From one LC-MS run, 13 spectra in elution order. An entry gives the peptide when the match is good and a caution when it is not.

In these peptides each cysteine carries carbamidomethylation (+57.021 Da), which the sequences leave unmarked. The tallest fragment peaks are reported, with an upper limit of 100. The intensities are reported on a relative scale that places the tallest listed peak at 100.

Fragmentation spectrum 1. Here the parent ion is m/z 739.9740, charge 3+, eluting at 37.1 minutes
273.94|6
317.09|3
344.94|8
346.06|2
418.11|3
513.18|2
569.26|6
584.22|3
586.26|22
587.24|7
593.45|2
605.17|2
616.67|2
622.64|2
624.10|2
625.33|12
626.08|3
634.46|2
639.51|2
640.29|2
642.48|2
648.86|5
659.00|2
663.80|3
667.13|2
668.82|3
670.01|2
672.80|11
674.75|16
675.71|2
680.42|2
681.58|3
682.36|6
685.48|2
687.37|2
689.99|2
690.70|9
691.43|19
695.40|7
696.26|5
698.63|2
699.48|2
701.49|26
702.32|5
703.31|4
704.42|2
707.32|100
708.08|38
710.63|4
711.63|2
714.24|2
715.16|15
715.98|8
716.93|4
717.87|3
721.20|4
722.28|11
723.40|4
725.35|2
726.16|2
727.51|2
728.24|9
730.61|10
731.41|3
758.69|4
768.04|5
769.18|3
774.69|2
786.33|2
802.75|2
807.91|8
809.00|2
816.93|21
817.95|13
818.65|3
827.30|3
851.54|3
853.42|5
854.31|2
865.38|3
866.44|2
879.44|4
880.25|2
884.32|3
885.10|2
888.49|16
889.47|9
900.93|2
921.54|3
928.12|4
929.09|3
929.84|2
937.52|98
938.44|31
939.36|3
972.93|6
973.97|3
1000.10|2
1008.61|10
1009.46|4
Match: SDAAPAASDS[Phospho]KPS[Phospho]SAEPAPSSK - 40%; or SDAAPAASDS[Phospho]KPSS[Phospho]AEPAPSSK - 25%; or SDAAPAASDSKPS[Phospho]S[Phospho]AEPAPSSK - 15%; or SDAAPAAS[Phospho]DS[Phospho]KPSSAEPAPSSK - 10%
These differ only in where the modification sits.
Labelled peaks for the leading candidate: 273.94: b3+ | 344.94: b4+ | 418.11: y4+ | 586.26: y6+ | 587.24: y6+ isotope | 625.33: y18+++ | 672.80: y20+++ or b13++ | 707.32: precursor-H3PO4+++ | 715.16: y7+ | 715.98: y7+ isotope | 816.93: b16++ | 888.49: y18-H3PO4++ or y17++ | 937.52: y18++ | 972.93: y19++ | 1008.61: y20++

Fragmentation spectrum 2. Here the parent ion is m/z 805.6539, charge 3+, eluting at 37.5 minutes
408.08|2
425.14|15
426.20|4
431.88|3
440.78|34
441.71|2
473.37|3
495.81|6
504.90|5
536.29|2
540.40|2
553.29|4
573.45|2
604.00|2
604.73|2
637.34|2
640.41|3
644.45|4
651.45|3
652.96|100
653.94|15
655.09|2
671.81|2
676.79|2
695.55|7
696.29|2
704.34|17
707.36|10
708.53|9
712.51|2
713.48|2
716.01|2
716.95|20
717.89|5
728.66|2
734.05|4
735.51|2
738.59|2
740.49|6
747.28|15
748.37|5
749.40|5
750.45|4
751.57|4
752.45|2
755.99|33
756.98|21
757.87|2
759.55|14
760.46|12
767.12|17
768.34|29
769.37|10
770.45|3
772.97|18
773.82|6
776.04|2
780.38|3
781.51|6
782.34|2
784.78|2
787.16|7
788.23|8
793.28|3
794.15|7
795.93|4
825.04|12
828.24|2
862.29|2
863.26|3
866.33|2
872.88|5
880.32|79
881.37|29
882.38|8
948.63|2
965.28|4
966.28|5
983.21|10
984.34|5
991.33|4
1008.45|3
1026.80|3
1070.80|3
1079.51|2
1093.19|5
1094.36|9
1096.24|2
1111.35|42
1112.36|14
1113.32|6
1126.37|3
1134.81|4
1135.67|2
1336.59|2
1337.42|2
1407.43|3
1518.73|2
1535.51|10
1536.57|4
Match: SEM[Oxidation]CENSEQPQAQPET[Phospho]PTQK - 70%; or SEM[Oxidation]CENSEQPQAQPETPT[Phospho]QK - 25%
These differ only in where the modification sits.
Labelled peaks for the leading candidate: 440.78: y7++ | 652.96: y11++ | 704.34: b12++ | 716.95: y12++ | 767.12: b6+ | 768.34: b13++ | 825.04: y14++ | 862.29: y7-H2O+ | 863.26: y7-NH3+ | 880.32: y7+ | 983.21: b8+ | 984.34: b8+ isotope | 991.33: y8-NH3+ | 1008.45: y8+ | 1070.80: b18++ | 1079.51: y9+ | 1111.35: b9+ | 1112.36: b9+ isotope | 1134.81: b19++ | 1407.43: b12+ | 1535.51: b13+ | 1536.57: b13+ isotope

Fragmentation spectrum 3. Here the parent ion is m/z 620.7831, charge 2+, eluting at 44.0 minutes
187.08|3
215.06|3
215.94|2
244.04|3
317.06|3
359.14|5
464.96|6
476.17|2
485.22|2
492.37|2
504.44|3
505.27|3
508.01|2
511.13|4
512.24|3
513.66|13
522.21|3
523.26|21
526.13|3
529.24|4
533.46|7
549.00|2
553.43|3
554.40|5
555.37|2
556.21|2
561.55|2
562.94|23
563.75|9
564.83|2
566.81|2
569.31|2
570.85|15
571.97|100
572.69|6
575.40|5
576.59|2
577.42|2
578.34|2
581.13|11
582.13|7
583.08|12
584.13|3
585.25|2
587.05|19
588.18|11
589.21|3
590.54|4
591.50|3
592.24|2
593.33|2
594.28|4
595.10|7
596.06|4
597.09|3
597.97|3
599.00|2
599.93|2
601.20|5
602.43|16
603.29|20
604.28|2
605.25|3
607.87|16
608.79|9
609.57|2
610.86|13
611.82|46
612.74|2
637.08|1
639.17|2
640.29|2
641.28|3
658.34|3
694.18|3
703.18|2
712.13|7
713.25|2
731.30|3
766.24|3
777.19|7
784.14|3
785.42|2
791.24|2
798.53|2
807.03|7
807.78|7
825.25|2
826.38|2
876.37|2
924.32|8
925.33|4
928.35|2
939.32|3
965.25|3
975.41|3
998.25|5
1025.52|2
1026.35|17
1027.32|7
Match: TISNLEGS[Phospho]PSR - 90%
Labelled peaks: 187.08: a2+ | 215.06: b2+ | 244.04: y2-H2O+ | 359.14: y3+ | 485.22: y5-H3PO4+ | 511.13: b5-H2O+ | 513.66: y9++ | 526.13: y4+ | 529.24: b5+ | 571.97: precursor-H3PO4++ | 583.08: y5+ | 584.13: y5+ isotope | 611.82: precursor-H2O++ | 640.29: b6-H2O+ | 641.28: b6-NH3+ | 658.34: b6+ | 694.18: y6-H2O+ | 712.13: y6+ | 713.25: y6+ isotope | 784.14: b8-H3PO4+ | 825.25: y7+ | 928.35: y9-H3PO4+ | 939.32: y8+ | 1026.35: y9+ | 1027.32: y9+ isotope

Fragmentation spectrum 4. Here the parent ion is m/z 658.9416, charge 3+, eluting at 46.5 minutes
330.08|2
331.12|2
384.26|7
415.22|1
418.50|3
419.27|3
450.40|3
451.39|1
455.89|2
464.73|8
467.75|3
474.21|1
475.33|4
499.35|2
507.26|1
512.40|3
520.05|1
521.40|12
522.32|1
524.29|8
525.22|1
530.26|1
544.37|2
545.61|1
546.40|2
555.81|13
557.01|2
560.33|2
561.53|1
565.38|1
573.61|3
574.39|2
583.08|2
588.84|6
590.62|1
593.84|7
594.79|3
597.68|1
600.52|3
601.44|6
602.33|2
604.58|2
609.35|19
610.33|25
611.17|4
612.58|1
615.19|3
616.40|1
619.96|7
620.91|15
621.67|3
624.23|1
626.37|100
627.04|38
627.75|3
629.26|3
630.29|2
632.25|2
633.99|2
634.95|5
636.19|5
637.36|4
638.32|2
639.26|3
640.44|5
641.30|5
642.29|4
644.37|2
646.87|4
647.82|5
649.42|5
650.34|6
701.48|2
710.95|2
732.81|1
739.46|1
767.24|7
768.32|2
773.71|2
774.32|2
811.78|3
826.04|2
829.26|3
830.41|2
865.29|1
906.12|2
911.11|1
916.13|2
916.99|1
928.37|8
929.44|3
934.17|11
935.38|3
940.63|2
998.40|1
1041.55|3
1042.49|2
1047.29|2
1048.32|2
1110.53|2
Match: SPERTEEVLS[Phospho]PDGS[Phospho]PSK - 95%
Labelled peaks: 331.12: y3+ | 464.73: b8++ | 467.75: y8++ | 521.40: b9++ | 524.29: y9++ | 555.81: b10-H3PO4++ | 626.37: precursor-H3PO4+++ | 710.95: b12++ | 767.24: y7+ | 768.32: y7+ isotope | 773.71: b14-H3PO4++ | 829.26: b7+ | 830.41: b7+ isotope | 928.37: b8+ | 929.44: b8+ isotope | 934.17: y8+ | 1041.55: b9+ | 1042.49: b9+ isotope | 1047.29: y9+

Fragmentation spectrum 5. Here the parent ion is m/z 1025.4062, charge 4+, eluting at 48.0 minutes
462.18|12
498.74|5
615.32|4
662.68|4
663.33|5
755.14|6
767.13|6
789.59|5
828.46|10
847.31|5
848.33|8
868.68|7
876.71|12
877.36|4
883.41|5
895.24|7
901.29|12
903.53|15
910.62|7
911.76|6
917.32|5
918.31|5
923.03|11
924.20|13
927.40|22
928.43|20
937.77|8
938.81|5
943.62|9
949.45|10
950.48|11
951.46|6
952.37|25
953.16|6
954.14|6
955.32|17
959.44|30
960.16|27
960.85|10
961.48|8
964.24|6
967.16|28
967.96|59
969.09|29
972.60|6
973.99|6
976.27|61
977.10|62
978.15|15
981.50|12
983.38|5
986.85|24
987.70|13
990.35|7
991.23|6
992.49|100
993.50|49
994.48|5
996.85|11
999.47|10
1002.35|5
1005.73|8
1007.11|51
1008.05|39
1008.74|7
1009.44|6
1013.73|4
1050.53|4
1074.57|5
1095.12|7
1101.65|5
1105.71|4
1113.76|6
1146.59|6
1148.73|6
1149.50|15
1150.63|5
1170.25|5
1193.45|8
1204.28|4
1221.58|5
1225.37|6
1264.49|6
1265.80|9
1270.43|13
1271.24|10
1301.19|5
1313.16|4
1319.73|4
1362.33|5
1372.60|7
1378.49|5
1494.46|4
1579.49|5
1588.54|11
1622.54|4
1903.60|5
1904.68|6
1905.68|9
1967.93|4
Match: no peptide assigned

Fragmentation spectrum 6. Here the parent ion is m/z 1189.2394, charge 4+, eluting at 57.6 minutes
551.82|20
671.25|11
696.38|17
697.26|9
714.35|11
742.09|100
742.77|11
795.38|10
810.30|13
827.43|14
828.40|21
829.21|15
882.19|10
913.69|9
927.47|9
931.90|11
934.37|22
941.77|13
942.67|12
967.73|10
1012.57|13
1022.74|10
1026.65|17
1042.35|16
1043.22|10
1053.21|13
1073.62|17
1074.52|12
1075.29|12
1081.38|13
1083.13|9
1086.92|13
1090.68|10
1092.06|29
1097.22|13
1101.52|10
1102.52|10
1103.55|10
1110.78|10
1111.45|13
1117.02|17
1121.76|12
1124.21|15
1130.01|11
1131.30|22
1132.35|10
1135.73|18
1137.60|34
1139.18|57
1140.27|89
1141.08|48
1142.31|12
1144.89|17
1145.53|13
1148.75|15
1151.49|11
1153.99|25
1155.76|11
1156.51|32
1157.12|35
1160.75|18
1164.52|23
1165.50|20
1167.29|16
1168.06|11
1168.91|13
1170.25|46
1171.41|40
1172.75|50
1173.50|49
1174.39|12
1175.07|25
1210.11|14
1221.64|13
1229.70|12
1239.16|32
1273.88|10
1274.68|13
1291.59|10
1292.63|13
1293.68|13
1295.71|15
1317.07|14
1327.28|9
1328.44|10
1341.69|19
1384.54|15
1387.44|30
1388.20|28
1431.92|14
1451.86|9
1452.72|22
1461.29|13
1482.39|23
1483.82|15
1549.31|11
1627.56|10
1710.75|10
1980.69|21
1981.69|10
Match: unknown

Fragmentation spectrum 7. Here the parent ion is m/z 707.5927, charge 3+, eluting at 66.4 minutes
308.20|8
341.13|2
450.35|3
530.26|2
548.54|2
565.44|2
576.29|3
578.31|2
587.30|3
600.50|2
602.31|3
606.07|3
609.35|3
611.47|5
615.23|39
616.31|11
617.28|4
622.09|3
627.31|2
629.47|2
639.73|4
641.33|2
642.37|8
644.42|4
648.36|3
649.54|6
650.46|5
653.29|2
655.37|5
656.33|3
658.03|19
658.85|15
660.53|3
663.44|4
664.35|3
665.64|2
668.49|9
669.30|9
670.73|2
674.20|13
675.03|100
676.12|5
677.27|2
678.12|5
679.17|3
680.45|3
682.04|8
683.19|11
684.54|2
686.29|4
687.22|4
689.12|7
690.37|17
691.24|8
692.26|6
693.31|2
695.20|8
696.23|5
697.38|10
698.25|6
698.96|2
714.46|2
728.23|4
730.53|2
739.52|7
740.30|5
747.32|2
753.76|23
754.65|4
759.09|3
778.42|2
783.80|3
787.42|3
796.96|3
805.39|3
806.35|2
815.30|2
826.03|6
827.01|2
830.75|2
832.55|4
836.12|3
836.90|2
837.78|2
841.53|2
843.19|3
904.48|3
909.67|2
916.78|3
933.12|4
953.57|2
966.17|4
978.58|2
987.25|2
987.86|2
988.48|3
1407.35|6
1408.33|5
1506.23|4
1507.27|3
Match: SAYQDYDS[Phospho]DS[Phospho]DVPEELK - 90%
Labelled peaks: 615.23: y5+ | 616.31: y5+ isotope | 639.73: y10++ | 648.36: y11-H3PO4++ | 675.03: precursor-H3PO4+++ | 697.38: y11++ or y6-NH3+ | 714.46: y6+ | 728.23: b6+ | 753.76: b12++ or b13-H3PO4++ | 787.42: y13-H3PO4++ | 843.19: b7+ | 1407.35: b11+

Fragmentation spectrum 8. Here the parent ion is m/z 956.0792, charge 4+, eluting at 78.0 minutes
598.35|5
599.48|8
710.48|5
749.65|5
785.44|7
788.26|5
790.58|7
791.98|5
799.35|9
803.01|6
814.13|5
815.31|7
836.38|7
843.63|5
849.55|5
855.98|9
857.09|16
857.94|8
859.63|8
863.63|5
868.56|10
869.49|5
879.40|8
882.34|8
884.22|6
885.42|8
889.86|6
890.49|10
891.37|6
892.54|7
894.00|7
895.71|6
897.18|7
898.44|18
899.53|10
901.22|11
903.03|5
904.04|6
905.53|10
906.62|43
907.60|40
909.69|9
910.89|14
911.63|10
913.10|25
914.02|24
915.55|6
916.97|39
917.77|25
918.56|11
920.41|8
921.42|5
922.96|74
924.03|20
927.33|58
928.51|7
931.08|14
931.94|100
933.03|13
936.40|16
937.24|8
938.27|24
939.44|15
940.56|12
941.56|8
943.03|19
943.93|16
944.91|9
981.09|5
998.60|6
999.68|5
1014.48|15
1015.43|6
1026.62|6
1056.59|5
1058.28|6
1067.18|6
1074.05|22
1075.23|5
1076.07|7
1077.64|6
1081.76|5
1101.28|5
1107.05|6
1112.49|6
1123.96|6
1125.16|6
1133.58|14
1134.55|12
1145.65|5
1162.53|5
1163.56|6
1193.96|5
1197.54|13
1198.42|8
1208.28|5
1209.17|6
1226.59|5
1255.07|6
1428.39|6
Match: FSEM[Oxidation]MDHMGGDEDVDLPEVDGADDDS[Phospho]QDS[Phospho]DDEK - 35%; or FSEMM[Oxidation]DHMGGDEDVDLPEVDGADDDS[Phospho]QDS[Phospho]DDEK - 30%; or FSEMMDHM[Oxidation]GGDEDVDLPEVDGADDDS[Phospho]QDS[Phospho]DDEK - 25%
These differ only in where the modification sits.
Labelled peaks for the leading candidate: 788.26: y6+ | 799.35: b14++ | 857.09: b15++ | 931.94: precursor-H3PO4++++ | 1133.58: b20++ | 1197.54: b22++ | 1428.39: y11+

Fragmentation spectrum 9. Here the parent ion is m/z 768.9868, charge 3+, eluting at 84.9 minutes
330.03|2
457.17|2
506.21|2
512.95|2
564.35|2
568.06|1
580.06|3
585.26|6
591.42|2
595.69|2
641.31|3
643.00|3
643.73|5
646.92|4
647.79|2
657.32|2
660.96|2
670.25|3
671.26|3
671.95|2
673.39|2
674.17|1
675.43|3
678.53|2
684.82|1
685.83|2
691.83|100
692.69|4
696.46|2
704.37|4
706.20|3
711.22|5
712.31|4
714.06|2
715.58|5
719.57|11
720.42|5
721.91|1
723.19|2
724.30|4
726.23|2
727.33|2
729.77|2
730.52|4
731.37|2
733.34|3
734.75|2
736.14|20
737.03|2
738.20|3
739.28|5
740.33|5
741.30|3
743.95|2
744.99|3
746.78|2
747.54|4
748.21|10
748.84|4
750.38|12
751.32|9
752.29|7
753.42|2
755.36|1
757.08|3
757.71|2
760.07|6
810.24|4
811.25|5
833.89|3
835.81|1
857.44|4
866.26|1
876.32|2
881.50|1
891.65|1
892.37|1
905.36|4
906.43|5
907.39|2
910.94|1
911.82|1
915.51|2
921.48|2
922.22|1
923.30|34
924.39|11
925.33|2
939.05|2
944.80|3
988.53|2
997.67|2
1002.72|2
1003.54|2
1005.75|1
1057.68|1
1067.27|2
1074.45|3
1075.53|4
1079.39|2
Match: none found

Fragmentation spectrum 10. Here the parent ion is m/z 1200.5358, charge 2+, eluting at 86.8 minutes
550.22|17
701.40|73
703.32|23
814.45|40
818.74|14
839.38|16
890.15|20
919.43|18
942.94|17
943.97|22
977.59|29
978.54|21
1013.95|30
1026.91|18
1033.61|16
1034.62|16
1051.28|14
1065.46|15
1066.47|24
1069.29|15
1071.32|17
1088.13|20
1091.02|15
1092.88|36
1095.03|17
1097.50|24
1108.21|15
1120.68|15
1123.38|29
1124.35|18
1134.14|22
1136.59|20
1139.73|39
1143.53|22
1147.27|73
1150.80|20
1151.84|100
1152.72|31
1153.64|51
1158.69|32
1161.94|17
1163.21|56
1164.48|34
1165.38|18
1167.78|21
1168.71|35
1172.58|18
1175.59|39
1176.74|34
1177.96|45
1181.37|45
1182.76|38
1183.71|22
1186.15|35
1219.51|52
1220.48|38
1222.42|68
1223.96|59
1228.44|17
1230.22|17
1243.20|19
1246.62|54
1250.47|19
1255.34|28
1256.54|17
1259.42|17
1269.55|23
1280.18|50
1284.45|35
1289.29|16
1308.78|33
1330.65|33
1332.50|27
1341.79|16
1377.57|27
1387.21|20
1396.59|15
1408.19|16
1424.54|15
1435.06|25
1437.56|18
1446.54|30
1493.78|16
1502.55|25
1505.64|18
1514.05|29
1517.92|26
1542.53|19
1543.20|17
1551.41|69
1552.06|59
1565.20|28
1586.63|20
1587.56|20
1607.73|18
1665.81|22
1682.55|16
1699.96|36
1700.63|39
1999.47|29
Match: [Gln->pyro-Glu]-QNS[Phospho]ATESAESIEIYIPEAQTR - 35%; or [Gln->pyro-Glu]-QNSAT[Phospho]ESAESIEIYIPEAQTR - 25%; or [Gln->pyro-Glu]-QNSATES[Phospho]AESIEIYIPEAQTR - 25%
These differ only in where the modification sits.
Labelled peaks for the leading candidate: 701.40: y6+ | 814.45: y7+ | 977.59: y8+ | 978.54: y8+ isotope | 1051.28: b10-NH3+ | 1088.13: y19++ | 1151.84: precursor-H3PO4++ | 1181.37: b11+ | 1219.51: y10+ | 1220.48: y10+ isotope | 1332.50: y11+ | 1586.63: b14+ | 1587.56: b14+ isotope | 1699.96: b15+

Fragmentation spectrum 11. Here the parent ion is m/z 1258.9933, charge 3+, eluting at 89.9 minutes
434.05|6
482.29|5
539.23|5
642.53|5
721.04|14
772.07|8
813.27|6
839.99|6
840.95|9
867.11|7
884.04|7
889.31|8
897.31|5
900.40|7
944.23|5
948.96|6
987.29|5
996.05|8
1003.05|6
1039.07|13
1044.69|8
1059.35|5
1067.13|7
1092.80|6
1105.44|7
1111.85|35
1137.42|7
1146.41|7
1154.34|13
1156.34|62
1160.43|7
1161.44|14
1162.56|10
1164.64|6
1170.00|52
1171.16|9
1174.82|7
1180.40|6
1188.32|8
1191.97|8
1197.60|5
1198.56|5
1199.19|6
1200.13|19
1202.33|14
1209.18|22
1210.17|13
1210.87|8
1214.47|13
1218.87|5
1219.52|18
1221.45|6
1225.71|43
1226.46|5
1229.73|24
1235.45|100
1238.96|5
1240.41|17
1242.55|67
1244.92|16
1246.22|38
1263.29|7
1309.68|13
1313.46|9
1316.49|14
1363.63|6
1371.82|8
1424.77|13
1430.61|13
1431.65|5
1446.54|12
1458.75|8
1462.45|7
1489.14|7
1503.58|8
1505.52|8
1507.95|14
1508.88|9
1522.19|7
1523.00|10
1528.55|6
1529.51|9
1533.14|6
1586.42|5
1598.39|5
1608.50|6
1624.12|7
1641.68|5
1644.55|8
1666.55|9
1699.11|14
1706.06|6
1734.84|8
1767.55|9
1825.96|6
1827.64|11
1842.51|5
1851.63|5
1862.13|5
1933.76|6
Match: no reliable match

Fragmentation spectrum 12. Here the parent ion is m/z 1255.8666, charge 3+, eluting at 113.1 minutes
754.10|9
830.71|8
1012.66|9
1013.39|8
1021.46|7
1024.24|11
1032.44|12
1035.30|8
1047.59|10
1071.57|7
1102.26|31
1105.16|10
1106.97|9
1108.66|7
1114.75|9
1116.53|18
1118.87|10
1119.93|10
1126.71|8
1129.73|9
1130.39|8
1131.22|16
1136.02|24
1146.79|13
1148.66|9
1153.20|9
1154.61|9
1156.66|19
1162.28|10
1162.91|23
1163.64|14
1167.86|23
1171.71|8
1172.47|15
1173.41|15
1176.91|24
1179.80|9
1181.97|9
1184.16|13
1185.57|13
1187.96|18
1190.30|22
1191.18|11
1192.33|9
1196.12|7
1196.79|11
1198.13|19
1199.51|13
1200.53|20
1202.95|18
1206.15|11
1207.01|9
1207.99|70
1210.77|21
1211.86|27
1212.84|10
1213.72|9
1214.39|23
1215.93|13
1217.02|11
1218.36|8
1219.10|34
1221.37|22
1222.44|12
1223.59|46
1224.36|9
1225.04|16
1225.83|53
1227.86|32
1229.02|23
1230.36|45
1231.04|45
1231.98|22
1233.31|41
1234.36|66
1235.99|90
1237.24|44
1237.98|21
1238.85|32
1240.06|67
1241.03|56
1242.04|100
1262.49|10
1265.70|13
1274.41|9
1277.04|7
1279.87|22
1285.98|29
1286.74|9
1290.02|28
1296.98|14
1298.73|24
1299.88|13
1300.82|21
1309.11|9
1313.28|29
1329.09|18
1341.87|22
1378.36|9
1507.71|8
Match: unknown

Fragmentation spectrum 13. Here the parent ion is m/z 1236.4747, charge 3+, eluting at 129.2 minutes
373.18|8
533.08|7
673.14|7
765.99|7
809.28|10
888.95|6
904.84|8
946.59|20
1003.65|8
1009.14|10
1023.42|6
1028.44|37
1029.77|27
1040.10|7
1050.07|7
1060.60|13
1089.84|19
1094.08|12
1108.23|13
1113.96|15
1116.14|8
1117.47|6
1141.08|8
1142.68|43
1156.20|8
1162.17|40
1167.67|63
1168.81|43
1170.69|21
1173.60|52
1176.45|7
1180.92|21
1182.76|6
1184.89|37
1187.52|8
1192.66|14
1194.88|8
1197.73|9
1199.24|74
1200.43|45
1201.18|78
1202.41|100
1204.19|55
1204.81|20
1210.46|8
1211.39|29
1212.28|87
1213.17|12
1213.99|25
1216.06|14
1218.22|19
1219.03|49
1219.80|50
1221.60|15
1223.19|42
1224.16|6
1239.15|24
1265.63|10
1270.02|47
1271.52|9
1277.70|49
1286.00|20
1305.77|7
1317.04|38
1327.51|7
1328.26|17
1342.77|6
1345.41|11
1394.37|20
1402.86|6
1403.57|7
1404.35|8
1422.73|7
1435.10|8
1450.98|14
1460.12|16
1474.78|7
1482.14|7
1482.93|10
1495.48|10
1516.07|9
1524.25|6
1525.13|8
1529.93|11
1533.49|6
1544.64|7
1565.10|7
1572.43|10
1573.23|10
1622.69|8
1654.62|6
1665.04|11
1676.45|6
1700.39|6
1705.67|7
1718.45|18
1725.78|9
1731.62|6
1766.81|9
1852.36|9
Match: not identified

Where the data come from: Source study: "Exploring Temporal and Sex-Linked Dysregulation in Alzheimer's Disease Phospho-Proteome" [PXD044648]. Source species: Mus musculus. Global hippocampal phosphoproteome profiling of the 5XFAD familial Alzheimer's disease mouse model versus wild-type mice across three ages (three, six and nine months) with equal numbers of males and females. These runs belong to the nine-month time point. Recorded for this sample: material: hippocampus; time: 9 months of age; extract: TiO2-enriched phosphopeptides. Proteins were subjected to digestion with trypsin. Measured on LTQ Orbitrap Elite (CID). Fragment m/z values are accurate only to about 0.5.